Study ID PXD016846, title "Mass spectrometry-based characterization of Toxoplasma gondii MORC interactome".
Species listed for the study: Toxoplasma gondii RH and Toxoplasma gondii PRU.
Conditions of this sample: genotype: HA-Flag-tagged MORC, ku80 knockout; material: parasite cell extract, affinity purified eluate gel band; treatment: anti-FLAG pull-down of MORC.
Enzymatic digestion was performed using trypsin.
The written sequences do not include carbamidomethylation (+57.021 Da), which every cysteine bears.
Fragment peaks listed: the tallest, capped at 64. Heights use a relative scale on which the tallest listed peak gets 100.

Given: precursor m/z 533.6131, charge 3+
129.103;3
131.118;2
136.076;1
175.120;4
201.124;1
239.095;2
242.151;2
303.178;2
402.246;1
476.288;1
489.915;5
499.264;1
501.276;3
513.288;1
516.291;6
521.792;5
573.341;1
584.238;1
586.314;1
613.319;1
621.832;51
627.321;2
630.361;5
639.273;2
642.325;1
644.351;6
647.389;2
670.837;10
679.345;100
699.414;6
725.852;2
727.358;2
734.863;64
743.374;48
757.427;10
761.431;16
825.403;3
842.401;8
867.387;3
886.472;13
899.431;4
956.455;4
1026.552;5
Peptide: LQDAERELQNVQR (secure, 99%)
Elemental formula: C65H111N23O24
Calculated monoisotopic mass: 1597.8172 Da
Precursor mass error: +0.1 ppm
Backbone bonds with an ion: 12 of 12
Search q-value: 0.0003
Assignments: 175.120 -> y1, 242.151 -> b2, 303.178 -> y2, 402.246 -> y3, 499.264 -> y4-NH3, 516.291 -> y4, 521.792 -> y8 2+, 586.314 -> y9 2+, 613.319 -> y10-NH3 2+, 621.832 -> y10 2+, 627.321 -> y5-NH3, 644.351 -> y5, 670.837 -> y11-NH3 2+, 679.345 -> y11 2+, 734.863 -> y12-NH3 2+, 743.374 -> y12 2+, 757.427 -> y6, 842.401 -> b7, 886.472 -> y7